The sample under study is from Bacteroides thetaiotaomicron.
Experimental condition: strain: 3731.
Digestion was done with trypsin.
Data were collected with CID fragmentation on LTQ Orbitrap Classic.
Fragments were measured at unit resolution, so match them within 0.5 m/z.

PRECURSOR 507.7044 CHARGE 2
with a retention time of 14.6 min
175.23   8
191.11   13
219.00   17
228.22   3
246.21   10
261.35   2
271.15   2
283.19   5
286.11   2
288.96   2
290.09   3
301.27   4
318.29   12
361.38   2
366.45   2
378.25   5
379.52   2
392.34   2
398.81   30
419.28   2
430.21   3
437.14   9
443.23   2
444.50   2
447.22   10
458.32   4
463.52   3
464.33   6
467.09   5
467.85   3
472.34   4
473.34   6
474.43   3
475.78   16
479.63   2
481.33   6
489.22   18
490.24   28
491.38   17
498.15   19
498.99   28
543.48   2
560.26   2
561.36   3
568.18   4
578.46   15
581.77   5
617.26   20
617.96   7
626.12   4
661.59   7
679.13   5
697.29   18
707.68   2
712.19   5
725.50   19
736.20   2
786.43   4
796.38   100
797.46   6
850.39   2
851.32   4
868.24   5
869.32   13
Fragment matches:
| m/z | ion |
|---|---|
| 261.35 | y2 +NK |
| 318.29 | y3 +G |
| 447.22 | y4 +E |
| 578.46 | y5 +M |
| 725.50 | y6 +M(+15.99) |
| 796.38 | y7 +A |
| 398.81 | y7²⁺ |
| 219.00 | b2 +SM |
| 290.09 | b3 +A |
| 437.14 | b4 +M(+15.99) |
| 568.18 | b5 +M |
| 697.29 | b6 +E |
| 868.24 | b8 +GN |
| 301.27 | y3-NH3 |
| 430.21 | y4-NH3 |
| 560.26 | y5-H2O |
| 561.36 | y5-NH3 |
| 419.28 | b4-H2O |
| 736.20 | b7-H2O |
| 850.39 | b8-H2O |
| 851.32 | b8-NH3 |
| 191.11 | a2 |
| 498.99 | prec-H2O²⁺ |
| 797.46 | y7 M+1 |
Best candidate: SMAM(+15.99)MEGNK
Est. probability: 0.99
Modifications: oxidation on M4 | Theoretical neutral mass: 1013.3980 Da | Mass error: -3.7 ppm | Share of listed intensity explained: 55% | Cleavages seen: 7 of 8 | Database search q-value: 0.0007 | Precursor neutral mass: 1013.394 Da | Order not shown by the fragments: S1-M2